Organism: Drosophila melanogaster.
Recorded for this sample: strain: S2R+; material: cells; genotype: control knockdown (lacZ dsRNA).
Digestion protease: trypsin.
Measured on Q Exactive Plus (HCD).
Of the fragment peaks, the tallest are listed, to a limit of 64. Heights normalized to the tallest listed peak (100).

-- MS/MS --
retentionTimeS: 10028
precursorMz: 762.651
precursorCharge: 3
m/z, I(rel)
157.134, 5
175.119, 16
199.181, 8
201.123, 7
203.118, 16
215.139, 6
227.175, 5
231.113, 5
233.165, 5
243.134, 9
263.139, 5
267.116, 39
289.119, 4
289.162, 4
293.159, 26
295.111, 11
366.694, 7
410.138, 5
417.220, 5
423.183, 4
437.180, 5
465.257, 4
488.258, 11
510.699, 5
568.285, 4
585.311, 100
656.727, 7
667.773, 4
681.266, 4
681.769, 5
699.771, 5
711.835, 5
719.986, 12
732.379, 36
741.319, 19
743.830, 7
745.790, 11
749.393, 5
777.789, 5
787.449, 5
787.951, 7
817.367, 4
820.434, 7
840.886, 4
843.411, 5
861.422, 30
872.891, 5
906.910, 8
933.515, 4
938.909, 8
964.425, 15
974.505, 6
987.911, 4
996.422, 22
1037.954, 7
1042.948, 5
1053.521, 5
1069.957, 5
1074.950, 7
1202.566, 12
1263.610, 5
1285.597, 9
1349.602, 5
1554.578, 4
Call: M[Oxidation]FDDQFHM[Oxidation]C[Nethylmaleimide]LEFPAQNR
Estimated probability: 0.99
PTMs: oxidation on M1, oxidation on M8 and N-ethylmaleimide on C9
Molecular formula: C99H140N26O31S3
Monoisotopic mass: 2284.9340 Da
Explained intensity: 74%
Bond coverage: 15 of 16
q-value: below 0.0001
Source protein: Membrane-associated protein Hem (Hem, P55162)
Taxon: Drosophila melanogaster
Measured neutral mass: 2284.931 Da
Order taken from the database: D4-Q5
Peak annotations:
ion	m/z
y1	175.12
internal LE-CO	215.14
b2-CH4SO	231.11
internal LE	243.13
a2	267.12
y2	289.16
y5++	293.16
b2	295.11
y6++	366.69
b3	410.14
y3	417.22
y4	488.26
y5-NH3	568.29
y5	585.31
b9++	656.73
y11-CH4SO++	711.84
y6	732.38
parent-CH4SO+++	741.32
y11++	743.83
b11++	777.79
y12++	817.37
y7-H2O	843.41
y7	861.42
y13-NH3++	872.89
y14-CH4SO++	906.91
y14++	938.91
y15-CH4SO++	964.43
y8	974.51
y15-NH3++	987.91
y15++	996.42
y16-CH4SO++	1037.95
y16++	1069.96
y9	1202.57
y10-CH4SO	1285.60
y10	1349.60
b11	1554.58